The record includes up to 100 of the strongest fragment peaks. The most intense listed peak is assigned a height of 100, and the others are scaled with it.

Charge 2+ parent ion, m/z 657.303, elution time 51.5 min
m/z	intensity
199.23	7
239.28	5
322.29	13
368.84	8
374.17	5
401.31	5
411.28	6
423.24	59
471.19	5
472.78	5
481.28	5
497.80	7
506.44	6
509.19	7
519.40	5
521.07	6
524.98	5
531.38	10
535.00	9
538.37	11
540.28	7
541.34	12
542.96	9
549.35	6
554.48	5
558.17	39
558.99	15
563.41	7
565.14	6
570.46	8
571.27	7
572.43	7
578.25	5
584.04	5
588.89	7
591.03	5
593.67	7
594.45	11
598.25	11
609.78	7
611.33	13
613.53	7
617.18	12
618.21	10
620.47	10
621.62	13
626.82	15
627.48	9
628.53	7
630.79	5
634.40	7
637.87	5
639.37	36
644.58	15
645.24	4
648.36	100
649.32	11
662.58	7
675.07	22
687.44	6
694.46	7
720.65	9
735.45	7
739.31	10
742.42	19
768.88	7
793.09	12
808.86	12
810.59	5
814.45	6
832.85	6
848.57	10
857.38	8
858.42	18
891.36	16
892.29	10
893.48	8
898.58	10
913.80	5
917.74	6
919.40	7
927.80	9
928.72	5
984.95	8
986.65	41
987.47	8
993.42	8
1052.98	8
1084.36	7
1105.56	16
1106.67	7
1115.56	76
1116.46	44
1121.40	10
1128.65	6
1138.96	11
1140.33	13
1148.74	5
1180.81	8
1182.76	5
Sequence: VVEEDDGFTFR
ID confidence: 0.99
PTMs: none
Chemical formula: C58H84N14O21
Calculated mass: 1312.5935 Da
Matched intensity: 40%
Protein match: Beta-glucosidase (SAMN02745229_02965, A0A1M6AHR0)
Position in protein: 325-335
Protein's organism: Butyrivibrio fibrisolvens
Labelled peaks: 648.36 (precursor-H2O^2+) | 1115.56 (y9) | 423.24 (y3) | 1116.46 (y9 iso1) | 986.65 (y8) | 558.17 (y9^2+) | 742.42 (y6) | 891.36 (b8) | 322.29 (y2) | 892.29 (b8 iso1) | 1121.40 (b10-H2O) | 627.48 (y5) | 987.47 (y8 iso1) | 857.38 (y7) | 570.46 (y4) | 199.23 (b2) | 687.44 (b6)

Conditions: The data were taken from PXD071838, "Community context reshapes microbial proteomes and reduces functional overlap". Digest: trypsin. Fragmentation technique: CID. Fragment tolerance: 0.5 m/z.